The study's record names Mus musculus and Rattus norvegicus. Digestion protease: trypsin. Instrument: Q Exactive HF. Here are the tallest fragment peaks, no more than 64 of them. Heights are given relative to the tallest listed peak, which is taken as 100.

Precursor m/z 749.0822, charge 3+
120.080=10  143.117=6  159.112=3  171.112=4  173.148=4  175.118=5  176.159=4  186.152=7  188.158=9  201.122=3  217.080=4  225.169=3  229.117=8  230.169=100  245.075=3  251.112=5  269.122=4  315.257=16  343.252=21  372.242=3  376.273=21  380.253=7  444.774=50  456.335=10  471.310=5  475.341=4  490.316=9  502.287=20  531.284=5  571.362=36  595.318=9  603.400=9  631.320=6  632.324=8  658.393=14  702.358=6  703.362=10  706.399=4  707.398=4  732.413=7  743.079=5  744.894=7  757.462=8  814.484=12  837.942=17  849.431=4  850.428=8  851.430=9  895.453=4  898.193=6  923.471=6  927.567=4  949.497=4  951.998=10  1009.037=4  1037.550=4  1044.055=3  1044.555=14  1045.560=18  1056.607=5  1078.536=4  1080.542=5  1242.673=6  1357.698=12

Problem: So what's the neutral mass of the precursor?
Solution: Computed: 2244.225 Da. Method: (m/z − 1.00728) × 3.

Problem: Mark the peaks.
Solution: 376.27 y1 +K[+229.1629], 490.32 y2 +N, 603.40 y3 +L, 380.25 y4++ +R, 444.77 y5++ +E, 502.29 y6++ +D, 595.32 y8++ +AD, 744.89 y11++ +GIE, 837.94 y13++ +SV, 895.45 y14++ +D, 952.00 y15++ +L, 343.25 b1 +[+229.1629]-I, 456.34 b2 +L, 571.36 b3 +D, 658.39 b4 +S, 757.46 b5 +V, 814.48 b6 +G, 927.57 b7 +I, 1056.61 b8 +E, 1242.67 b10 +AD, 1357.70 b11 +D, 315.26 a1, 743.08 prec-H2O+++, 143.12 int(GI-CO), 171.11 int(GI), 201.12 int(LD-CO), 217.08 int(DE-CO), 229.12 int(LD), 245.08 int(DE), 230.17 intact tag

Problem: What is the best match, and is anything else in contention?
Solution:
  [+229.1629]-ILDSVGIEADDERLNK[+229.1629], 0.99

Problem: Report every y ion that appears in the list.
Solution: y1, y2, y3, y4, y5, y6, y8, y11, y13, y14 and y15.

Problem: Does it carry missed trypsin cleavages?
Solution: 1, C-terminal to R13.

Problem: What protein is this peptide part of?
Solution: Large ribosomal subunit protein P2 (Rplp2, P02401, Rattus norvegicus), residues 26 to 41; number of other genes with the same peptide: 1.